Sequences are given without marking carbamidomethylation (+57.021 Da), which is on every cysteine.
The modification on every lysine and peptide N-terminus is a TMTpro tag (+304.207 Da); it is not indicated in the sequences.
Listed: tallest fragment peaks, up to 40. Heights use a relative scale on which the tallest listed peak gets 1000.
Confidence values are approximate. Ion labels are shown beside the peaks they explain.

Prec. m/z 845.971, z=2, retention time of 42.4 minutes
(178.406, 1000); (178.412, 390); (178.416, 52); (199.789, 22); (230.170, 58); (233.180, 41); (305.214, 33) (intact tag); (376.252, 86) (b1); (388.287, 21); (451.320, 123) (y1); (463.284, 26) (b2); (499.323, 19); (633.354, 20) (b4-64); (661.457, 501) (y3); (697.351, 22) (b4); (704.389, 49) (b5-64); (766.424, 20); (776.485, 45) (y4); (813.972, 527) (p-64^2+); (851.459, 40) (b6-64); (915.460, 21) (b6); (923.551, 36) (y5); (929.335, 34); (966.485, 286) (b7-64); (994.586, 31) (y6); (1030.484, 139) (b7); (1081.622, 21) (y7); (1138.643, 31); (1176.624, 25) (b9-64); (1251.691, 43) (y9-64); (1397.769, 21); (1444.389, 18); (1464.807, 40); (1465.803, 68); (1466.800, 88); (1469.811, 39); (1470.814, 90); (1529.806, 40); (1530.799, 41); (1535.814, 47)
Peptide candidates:
  ASM[+15.9949]SAFDPLK, probability 0.99
Theoretical neutral mass: 1689.9257 Da
Explained intensity: 49%
Bond coverage: 8 of 9
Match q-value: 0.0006
Observed mass: 1689.927 Da

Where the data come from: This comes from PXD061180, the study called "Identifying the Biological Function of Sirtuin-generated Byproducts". Species of origin: Homo sapiens. Enzyme used for proteolysis: trypsin. Mass spectrometer: Orbitrap Fusion Lumos. Fragmentation method: HCD.